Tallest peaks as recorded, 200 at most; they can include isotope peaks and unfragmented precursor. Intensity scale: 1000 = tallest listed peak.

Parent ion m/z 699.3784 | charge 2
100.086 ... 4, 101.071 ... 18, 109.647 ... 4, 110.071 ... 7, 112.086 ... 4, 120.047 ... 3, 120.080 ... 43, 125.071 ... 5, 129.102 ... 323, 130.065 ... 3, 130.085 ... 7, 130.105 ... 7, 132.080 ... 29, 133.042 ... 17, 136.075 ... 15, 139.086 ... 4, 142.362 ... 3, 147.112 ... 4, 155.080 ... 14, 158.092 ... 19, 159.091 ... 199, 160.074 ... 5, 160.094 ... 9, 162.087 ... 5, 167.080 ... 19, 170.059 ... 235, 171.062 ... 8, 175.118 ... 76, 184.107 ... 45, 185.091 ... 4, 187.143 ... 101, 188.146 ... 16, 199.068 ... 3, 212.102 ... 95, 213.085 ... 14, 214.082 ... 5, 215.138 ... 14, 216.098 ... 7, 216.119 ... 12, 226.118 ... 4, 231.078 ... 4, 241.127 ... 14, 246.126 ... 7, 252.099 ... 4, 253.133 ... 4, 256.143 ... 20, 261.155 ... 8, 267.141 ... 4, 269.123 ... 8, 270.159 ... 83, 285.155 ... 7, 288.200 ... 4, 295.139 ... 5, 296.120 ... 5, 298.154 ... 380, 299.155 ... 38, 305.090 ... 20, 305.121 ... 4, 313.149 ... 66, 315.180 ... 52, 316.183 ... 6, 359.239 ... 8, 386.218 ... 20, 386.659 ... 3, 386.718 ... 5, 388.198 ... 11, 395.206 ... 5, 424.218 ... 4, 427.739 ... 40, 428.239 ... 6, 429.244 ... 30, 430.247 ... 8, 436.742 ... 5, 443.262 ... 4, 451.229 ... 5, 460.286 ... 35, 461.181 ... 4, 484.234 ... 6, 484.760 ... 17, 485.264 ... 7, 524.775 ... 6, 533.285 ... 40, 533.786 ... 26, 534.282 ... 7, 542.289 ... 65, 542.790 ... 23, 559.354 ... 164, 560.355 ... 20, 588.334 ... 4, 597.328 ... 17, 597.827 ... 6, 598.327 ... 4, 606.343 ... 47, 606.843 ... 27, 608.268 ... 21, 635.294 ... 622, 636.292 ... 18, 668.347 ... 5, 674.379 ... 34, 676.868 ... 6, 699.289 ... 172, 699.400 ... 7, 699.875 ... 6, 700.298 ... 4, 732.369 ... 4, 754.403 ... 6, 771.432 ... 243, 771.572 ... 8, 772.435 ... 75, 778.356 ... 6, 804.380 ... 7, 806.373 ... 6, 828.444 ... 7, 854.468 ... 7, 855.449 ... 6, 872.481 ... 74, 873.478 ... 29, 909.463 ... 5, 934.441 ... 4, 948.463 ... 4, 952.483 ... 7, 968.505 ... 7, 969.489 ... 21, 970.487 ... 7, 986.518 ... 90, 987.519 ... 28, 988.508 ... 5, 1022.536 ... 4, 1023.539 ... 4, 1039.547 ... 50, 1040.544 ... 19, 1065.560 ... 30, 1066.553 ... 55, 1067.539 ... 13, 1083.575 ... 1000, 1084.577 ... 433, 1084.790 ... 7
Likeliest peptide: WKPNTPDVTALR - confident, 99%
Mods: none; Elemental formula: C63H100N18O18; Intensity explained: 63%; Cleavages seen: 11 of 11; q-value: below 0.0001; Species: Mytilus edulis; Measured neutral mass: 1396.742 Da; Order taken from the database: none
Marked peaks:
mz,ion
175.12,y1
288.20,y2
359.24,y3
460.29,y4
559.35,y5
674.38,y6
771.43,y7
386.22,y7++
872.48,y8
436.74,y8++
986.52,y9
1083.58,y10
542.29,y10++
606.34,y11++
315.18,b2
158.09,y1-NH3
443.26,y4-NH3
754.40,y7-NH3
854.47,y8-H2O
855.45,y8-NH3
427.74,y8-H2O++
968.51,y9-H2O
969.49,y9-NH3
484.76,y9-H2O++
1065.56,y10-H2O
1066.55,y10-NH3
533.29,y10-H2O++
597.33,y11-H2O++
298.15,b2-NH3
395.21,b3-NH3
184.11,PN-CO internal
185.09,PD-CO internal
212.10,PN internal
213.09,PD internal
216.10,NT internal
295.14,PNT-H2O internal
313.15,PNT internal
484.23,PDVTA internal
112.09,immonium R-NH3
159.09,immonium W
160.09,immonium W isotope
299.16,b2-NH3 isotope
316.18,b2 isotope
386.72,y7++ isotope
428.24,y8-H2O++ isotope
485.26,y9-H2O++ isotope
533.79,y10-H2O++ isotope
542.79,y10++ isotope
560.36,y5 isotope
597.83,y11-H2O++ isotope
598.33,y11-H2O++ 2nd isotope
606.84,y11++ isotope
772.44,y7 isotope
873.48,y8 isotope
970.49,y9-NH3 isotope
987.52,y9 isotope
1084.58,y10 isotope

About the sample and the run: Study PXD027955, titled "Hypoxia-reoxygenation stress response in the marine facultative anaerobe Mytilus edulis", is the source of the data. The origin of the sample is Mytilus edulis. The protease used was trypsin. Acquisition was done on Q Exactive.